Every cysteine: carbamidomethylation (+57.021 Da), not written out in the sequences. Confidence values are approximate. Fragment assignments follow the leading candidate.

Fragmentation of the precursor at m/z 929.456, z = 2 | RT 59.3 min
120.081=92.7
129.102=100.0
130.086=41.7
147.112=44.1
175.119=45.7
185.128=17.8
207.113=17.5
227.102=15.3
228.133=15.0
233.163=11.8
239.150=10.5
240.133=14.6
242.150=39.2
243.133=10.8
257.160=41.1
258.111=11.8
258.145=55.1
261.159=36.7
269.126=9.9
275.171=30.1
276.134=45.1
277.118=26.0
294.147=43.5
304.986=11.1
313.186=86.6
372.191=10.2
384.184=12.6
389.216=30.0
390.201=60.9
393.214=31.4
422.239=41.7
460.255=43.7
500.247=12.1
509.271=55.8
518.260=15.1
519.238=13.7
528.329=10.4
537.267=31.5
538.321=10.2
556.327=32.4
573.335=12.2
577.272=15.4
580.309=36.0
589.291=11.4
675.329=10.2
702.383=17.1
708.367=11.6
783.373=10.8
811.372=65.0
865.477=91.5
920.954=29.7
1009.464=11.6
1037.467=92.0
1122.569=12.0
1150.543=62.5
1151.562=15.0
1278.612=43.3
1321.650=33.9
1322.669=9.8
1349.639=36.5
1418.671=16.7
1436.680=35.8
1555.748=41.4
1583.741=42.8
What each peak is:
m/z 129.102: y1-18
m/z 120.081: Imm-F
m/z 1037.467: b9
m/z 313.186: int(LQA)
m/z 811.372: b7
m/z 1150.543: b10
m/z 509.271: y4
m/z 258.145: y2-17
m/z 276.134: int(FQ)
m/z 147.112: y1
m/z 1278.612: b11
m/z 1583.741: b14
m/z 422.239: y3
m/z 130.086: y1-17
m/z 1555.748: a14
m/z 257.160: y2-18
m/z 242.150: int(LQ)
m/z 1349.639: b12
m/z 580.309: y5
m/z 1436.680: b13
m/z 1321.650: a12
m/z 275.171: y2
m/z 920.954: prec-17^2+
m/z 277.118: int(EF)
m/z 1418.671: b13-18
m/z 577.272: b5
m/z 227.102: int(PE)
m/z 519.238: b9^2+
m/z 708.367: y6
m/z 783.373: b14-18^2+
m/z 243.133: int(EL)
m/z 675.329: b12^2+
Ranked matches:
- RFGSEFSPELQASFQK, very high
Modified residues: none
Chemical formula: C84H124N22O26
Calculated monoisotopic mass: 1856.9057 Da
Intensity explained: 65%
Bonds covered: 9 of 15
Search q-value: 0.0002
Source protein: Hemoglobin fetal subunit beta (P02081)
Position in protein: 116-131
Protein's organism: Bos taurus
Neutral mass: 1856.897 Da
Order not fixed by the main ion series: R1-E5, F6-S7, P8-E9

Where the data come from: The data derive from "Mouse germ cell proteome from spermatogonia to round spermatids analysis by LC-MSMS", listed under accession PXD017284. This one is from Mus musculus. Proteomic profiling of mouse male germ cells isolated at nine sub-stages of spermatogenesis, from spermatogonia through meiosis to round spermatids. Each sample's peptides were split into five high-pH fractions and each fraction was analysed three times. The sample: material: male germ cells; fraction: fraction 4. Enzymatic digestion was performed using trypsin. Spectra were recorded on Q Exactive HF using HCD fragmentation.